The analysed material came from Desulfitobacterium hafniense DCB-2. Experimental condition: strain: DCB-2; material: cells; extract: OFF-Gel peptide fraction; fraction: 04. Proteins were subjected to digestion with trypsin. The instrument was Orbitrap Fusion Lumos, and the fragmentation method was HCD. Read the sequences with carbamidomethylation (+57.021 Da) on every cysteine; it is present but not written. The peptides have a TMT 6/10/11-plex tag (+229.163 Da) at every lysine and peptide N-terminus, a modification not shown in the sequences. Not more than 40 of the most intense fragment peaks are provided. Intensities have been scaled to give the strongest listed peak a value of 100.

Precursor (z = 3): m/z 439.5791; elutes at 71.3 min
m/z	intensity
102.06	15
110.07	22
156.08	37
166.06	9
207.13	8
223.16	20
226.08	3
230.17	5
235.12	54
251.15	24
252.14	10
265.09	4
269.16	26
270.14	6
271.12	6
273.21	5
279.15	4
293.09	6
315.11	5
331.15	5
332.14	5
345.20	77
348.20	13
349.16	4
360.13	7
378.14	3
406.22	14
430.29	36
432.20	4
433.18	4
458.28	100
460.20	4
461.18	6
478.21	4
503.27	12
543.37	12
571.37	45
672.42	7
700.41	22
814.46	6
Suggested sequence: DLLENPHIH
Certainty: firm
Alternative assignments: none in contention
PTMs: only the fixed ones
Calculated mass: 1315.7087 Da
Explained intensity: 84%
Observed mass: 1315.715 Da
Termini: one end was not made by the enzyme
Order not fixed by the main ion series: none
Fragment ions: 102.06 E immonium | 110.07 H immonium | 156.08 y1 | 207.13 internal-PH-CO | 230.17 whole tag | 235.12 internal-PH | 251.15 y2-H2O | 252.14 y4^2 | 269.16 y2 | 345.20 b1 | 348.20 internal-PHI | 349.16 internal-NPH | 406.22 y3 | 430.29 a2 | 458.28 b2 | 478.21 internal-ENPH | 503.27 y4 | 543.37 a3 | 571.37 b3 | 672.42 a4 | 700.41 b4 | 814.46 b5